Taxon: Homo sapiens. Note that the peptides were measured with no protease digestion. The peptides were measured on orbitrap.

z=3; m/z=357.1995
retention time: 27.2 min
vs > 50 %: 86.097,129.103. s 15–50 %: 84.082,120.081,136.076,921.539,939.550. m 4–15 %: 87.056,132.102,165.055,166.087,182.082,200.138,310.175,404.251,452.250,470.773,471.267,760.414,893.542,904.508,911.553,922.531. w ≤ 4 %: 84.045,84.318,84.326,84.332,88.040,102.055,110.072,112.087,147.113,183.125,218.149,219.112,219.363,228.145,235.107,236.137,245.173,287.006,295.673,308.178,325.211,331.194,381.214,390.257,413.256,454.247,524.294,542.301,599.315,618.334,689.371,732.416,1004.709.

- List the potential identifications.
  1. RAKDFAAKY	0.99

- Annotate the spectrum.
  84.082 → imm K-NH3
88.040 → imm D
112.087 → imm R-NH3
120.081 → imm F
136.076 → imm Y
182.082 → y_1
228.145 → b_2
236.137 → b_4²⁺
310.175 → y_2
381.214 → y_3
452.250 → y_4
471.267 → b_4
599.315 → y_5
618.334 → b_5
689.371 → b_6
732.416 → a_7
760.414 → b_7